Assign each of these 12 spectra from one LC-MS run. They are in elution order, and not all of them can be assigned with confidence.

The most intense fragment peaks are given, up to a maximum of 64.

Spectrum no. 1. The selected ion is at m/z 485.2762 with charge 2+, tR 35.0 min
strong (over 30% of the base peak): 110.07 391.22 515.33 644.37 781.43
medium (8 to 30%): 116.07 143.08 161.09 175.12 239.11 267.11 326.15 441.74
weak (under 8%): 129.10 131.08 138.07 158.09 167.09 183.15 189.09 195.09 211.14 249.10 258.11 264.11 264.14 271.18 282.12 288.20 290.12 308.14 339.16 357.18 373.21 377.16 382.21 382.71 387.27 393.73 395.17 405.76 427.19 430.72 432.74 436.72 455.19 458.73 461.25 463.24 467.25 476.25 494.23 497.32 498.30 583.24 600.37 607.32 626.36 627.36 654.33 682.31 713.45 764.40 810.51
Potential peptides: no reliable match

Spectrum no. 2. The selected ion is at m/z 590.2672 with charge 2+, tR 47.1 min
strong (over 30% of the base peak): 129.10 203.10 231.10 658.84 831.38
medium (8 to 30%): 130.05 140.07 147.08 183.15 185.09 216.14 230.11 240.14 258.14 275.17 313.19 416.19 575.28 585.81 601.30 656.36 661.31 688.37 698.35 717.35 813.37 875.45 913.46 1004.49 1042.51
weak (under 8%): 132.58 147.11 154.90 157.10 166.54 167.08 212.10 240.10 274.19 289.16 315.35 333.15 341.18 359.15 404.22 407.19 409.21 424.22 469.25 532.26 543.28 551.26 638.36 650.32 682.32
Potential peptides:
  KQM[Oxidation]QEDEQK: 65%
  DNDFINEGQK: 20%
Peaks accounted for for the first candidate:
  147.11 y1
  275.17 y2
  404.22 y3
  532.26 b4
  129.10 y1-H2O
  258.14 y2-NH3
  240.14 b2-NH3

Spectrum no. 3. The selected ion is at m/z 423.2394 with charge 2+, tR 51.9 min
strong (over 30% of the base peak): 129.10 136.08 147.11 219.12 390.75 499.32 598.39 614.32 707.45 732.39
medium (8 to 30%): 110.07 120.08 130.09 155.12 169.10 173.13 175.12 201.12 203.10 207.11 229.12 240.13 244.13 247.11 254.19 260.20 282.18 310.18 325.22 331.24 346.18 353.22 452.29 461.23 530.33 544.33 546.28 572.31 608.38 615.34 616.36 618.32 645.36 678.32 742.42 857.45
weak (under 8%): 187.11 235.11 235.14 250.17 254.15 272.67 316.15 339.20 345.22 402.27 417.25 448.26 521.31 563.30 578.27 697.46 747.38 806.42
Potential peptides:
  ISDLIER: 80%
Peaks accounted for:
  175.12 y1
  530.33 y4
  645.36 y5
  732.39 y6
  201.12 b2
  316.15 b3
  173.13 a2

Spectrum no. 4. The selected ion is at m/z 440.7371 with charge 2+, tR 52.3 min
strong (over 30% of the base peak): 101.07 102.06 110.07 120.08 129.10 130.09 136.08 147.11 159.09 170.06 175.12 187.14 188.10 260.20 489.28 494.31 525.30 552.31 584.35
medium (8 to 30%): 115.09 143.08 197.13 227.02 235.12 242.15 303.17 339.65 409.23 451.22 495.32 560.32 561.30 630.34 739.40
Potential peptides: unassigned

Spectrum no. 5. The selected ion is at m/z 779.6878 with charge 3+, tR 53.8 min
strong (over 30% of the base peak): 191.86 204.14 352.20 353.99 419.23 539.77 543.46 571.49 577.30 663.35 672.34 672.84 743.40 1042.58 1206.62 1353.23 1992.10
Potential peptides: none found

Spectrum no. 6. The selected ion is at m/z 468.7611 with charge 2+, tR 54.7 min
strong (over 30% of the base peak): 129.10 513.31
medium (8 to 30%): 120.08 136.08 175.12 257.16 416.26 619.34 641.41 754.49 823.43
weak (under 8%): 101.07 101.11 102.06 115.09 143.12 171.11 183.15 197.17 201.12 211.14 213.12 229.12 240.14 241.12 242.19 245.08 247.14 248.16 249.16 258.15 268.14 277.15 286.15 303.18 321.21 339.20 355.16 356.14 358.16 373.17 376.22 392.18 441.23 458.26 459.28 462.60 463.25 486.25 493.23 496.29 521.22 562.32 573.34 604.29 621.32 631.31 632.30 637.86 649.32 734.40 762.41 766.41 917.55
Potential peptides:
  LGFGVSQTK: 90%
Precursor mass error: +0.0 ppm | Share of listed intensity explained: 33% | Backbone bonds with an ion: 7 of 8 | Protein's organism: Mus musculus
Peaks accounted for:
  248.16 y2
  376.22 y3
  463.25 y4
  562.32 y5
  619.34 y6
  766.41 y7
  823.43 y8
  171.11 b2
  129.10 y1-H2O
  143.12 a2
  101.07 immonium Q
  101.11 immonium K
  120.08 immonium F
Looks chimeric with: KEDLYLKPIQR [z=3] - y1 175.12, b2 258.15, y2 303.18, b3 373.17, y3 416.26, b4 486.25, y4 513.31, y5 641.41, b5 649.32, y6 754.49, b6 762.41

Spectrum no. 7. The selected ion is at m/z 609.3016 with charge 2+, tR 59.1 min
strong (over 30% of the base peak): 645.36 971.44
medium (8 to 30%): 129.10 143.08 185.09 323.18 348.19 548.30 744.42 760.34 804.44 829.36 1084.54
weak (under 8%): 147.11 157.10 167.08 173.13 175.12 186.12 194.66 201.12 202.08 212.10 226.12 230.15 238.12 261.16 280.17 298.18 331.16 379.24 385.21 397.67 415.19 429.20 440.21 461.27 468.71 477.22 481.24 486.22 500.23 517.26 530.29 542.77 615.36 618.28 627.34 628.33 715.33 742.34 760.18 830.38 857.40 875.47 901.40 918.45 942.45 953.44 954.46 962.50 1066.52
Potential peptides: unassigned
Some peaks fit a peptide that may have been co-isolated: AASGTKEDPNLVPSISNK [z=3] - b2 143.08, y1 147.11, y2 261.16, y3 348.19, y4 461.27, y5 548.30, y6 645.36, y7 744.42, b8 760.34, b9 857.40, b10 971.44

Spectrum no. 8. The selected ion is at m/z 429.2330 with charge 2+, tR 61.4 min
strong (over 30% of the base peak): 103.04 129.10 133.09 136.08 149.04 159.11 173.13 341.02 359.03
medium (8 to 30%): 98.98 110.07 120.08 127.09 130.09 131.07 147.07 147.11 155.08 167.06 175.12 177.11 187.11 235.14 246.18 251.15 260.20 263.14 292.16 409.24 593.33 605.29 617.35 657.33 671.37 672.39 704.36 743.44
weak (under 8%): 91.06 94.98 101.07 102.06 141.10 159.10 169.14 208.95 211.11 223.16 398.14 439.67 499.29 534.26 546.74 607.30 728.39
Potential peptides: no peptide assigned

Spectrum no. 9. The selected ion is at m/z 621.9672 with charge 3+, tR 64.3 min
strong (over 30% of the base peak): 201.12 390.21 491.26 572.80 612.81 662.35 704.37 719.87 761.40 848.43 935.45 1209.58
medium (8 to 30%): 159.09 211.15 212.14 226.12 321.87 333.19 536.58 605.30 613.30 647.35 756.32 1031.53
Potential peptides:
  VTITFATDESGNHTGWK: 75%
Peaks accounted for:
  333.19 y2
  390.21 y3
  491.26 y4
  201.12 b2
  159.09 immonium W

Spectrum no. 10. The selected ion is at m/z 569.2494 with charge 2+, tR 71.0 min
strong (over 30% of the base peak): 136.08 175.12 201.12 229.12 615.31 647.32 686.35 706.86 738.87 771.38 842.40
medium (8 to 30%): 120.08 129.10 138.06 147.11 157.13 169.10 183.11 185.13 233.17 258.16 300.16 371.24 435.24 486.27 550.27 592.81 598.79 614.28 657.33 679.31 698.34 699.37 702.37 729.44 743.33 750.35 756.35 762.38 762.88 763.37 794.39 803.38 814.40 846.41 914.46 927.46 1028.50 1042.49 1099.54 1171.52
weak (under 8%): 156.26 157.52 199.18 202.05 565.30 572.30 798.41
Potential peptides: no reliable match

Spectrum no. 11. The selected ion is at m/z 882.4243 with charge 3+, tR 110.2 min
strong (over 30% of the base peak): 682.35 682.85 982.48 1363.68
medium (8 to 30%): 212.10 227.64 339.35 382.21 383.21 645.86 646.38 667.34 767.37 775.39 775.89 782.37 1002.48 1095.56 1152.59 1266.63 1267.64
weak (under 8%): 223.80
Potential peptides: no peptide assigned
Some peaks fit a peptide that may have been co-isolated: ITWPNGLTVDYVTER [z=2] - y5 667.34, y6 782.37, y8 982.48, y9 1095.56, y10 1152.59, y11 1266.63, y12 1363.68

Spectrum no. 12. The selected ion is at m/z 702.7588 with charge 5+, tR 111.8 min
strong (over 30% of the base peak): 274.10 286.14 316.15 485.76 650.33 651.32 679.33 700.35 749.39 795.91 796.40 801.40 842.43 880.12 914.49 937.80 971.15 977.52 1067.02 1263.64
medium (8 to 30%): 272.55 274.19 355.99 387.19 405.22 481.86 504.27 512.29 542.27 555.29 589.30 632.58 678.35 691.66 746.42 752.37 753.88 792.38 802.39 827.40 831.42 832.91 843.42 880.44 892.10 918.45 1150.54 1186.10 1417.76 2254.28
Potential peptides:
  TVDLGLTGDLGVVHPSLGDSANKLEENVHYFGR: 90%
Precursor mass error: -0.3 ppm | Share of listed intensity explained: 33% | Backbone bonds with an ion: 10 of 32 | Protein's organism: Mus musculus
Peaks accounted for:
  542.27 y4
  679.33 y5
  1150.54 y9
  918.45 y16²⁺
  650.33 y17³⁺
  1067.02 y19²⁺
  842.43 y23³⁺
  880.12 y24³⁺
  971.15 y27³⁺
  316.15 b3
  274.10 internal-TGD
  286.14 internal-DLG

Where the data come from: This one is from Mus musculus. Cleavage enzyme: trypsin. Precursors were fragmented using HCD; instrument: Orbitrap Exploris 480.